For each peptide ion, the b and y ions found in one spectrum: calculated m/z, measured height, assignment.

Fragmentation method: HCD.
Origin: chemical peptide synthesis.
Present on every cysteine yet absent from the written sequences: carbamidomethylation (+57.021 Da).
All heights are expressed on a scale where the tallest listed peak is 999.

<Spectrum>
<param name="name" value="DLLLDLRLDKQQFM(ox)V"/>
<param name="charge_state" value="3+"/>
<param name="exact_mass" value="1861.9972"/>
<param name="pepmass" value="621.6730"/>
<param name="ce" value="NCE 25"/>
<mz_values>118.0863 229.1183 265.1216 342.2024 412.1901 420.2529 455.2864 540.2487 570.3134 590.8108 647.3528 662.3852 668.3073 704.8663 726.4145 761.4083 796.4022 799.9487 817.9504 839.4985 873.4664 874.4924 1024.5132 1067.6095</mz_values>
<intensity_values>12 374 21 176 10 3 22 3 5 12 150 4 6 332 15 815 7 14 999 11 19 7 4 3</intensity_values>
<ion>"y1+" "b2+" "y2+" "b3+" "y3+" "b7++" "b4+" "y4+" "b5+" "y9++" "y10++" "b11++" "y5+" "y11++" "b12++" "y12++" "y6+" "b13++" "y13++" "b7+" "b14++" "y14++" "y8+" "b9+"</ion>
</Spectrum>

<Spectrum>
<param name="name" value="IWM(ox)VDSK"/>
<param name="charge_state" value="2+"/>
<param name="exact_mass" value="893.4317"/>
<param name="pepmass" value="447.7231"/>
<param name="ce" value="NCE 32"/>
<mz_values>147.1128 234.1448 298.1414 300.1707 349.1718 391.1811 447.2061 448.2402 595.2756 781.3549</mz_values>
<intensity_values>197 999 53 211 403 138 70 450 949 806</intensity_values>
<ion>"y1+" "y2+" "y5++" "b2+" "y3+" "y6++" "b3+" "y4+" "y5+" "y6+"</ion>
</Spectrum>

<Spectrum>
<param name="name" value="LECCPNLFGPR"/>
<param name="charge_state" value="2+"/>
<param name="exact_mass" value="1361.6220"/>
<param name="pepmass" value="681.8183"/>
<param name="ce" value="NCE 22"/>
<mz_values>175.1190 243.1339 272.1717 329.1932 400.7243 403.1646 476.2616 480.7396 560.7549 563.1953 589.3456 625.2762 660.2480 703.3886 774.2909 800.4413 887.3750 960.4720 1034.4434 1091.4648 1120.5027 1249.5453</mz_values>
<intensity_values>12 230 43 246 14 236 146 30 999 173 38 83 9 26 16 671 42 253 57 10 256 13</intensity_values>
<ion>"y1+" "b2+" "y2+" "y3+" "y7++" "b3+" "y4+" "y8++" "y9++" "b4+" "y5+" "y10++" "b5+" "y6+" "b6+" "y7+" "b7+" "y8+" "b8+" "b9+" "y9+" "y10+"</ion>
</Spectrum>

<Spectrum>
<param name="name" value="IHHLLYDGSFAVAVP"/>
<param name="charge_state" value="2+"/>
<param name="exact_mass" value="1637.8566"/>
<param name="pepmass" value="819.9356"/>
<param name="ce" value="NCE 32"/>
<mz_values>116.0706 215.1390 388.2092 501.2932 518.7642 592.2984 627.8170 677.3511 712.8697 1036.5210 1183.5895 1254.6266 1353.6949</mz_values>
<intensity_values>279 118 75 92 240 460 999 286 111 242 107 217 94</intensity_values>
<ion>"y1+" "y2+" "b3+" "b4+" "b9++" "b10++" "b11++" "b12++" "b13++" "b9+" "b10+" "b11+" "b12+"</ion>
</Spectrum>

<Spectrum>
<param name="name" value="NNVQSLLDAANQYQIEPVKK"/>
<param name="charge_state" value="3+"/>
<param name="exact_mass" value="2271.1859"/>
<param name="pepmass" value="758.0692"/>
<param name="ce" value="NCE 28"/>
<mz_values>147.1128 229.0931 275.2078 328.1616 456.2201 471.3289 600.3715 623.8431 656.3362 659.3617 694.8802 752.3937 808.9358 841.5142 865.4778 908.9938 973.0231 1004.5775 1022.5573 1388.7533</mz_values>
<intensity_values>179 999 74 480 57 330 102 102 82 101 133 555 407 132 162 766 682 193 421 88</intensity_values>
<ion>"y1+" "b2+" "y2+" "b3+" "b4+" "y4+" "y5+" "y10++" "b6+" "y11++" "y12++" "y13++" "y14++" "y7+" "y15++" "y16++" "y17++" "y8+" "y18++" "y12+"</ion>
</Spectrum>

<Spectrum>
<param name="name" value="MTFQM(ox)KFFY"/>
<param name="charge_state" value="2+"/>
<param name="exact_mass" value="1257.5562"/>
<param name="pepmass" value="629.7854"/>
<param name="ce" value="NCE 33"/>
<mz_values>182.0812 233.0954 329.1496 440.2071 465.7142 508.2224 513.7413 604.3130 655.2578 751.3484 783.3528 879.4069 930.4212 1026.4753 1127.5231</mz_values>
<intensity_values>999 675 582 105 51 113 86 329 88 307 141 157 353 211 107</intensity_values>
<ion>"y1+" "b2+" "y2+" "y6++" "b7++" "b4+" "y7++" "y4+" "b5+" "y5+" "b6+" "y6+" "b7+" "y7+" "y8+"</ion>
</Spectrum>

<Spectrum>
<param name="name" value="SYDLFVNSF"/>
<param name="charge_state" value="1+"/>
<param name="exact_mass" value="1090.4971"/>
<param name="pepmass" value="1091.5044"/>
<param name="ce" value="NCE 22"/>
<mz_values>251.1026 253.1183 366.1296 367.1612 466.2296 479.2137 613.2980 626.2820 725.3505 726.3821 839.3934 841.4091 926.4254</mz_values>
<intensity_values>12 23 194 96 182 400 342 997 999 77 265 51 472</intensity_values>
<ion>"b2+" "y2+" "b3+" "y3+" "y4+" "b4+" "y5+" "b5+" "b6+" "y6+" "b7+" "y7+" "b8+"</ion>
</Spectrum>

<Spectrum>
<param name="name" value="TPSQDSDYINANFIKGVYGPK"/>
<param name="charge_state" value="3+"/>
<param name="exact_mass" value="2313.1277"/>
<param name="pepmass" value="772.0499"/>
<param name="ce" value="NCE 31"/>
<mz_values>147.1128 199.1077 244.1656 286.1397 301.1870 374.7213 414.1983 431.2633 464.2504 504.7975 529.2253 561.8190 563.3188 616.2573 620.3402 654.3589 710.9010 731.2842 748.4352 792.4327 849.9461 861.5193 893.4622 950.9756 1007.4316 1015.0049 1058.5209 1121.4746 1122.6306 1192.5117 1193.6677 1306.5546 1307.7107 1420.7947</mz_values>
<intensity_values>97 614 302 146 413 32 155 32 489 140 179 128 104 30 999 444 273 394 860 339 245 629 442 630 257 161 590 89 402 65 232 30 392 58</intensity_values>
<ion>"y1+" "b2+" "y2+" "b3+" "y3+" "y7++" "b4+" "y8++" "y4+" "y9++" "b5+" "y10++" "y5+" "b6+" "y6+" "y12++" "y13++" "b7+" "y7+" "y14++" "y15++" "y8+" "y16++" "y17++" "b9+" "y18++" "y19++" "b10+" "y10+" "b11+" "y11+" "b12+" "y12+" "y13+"</ion>
</Spectrum>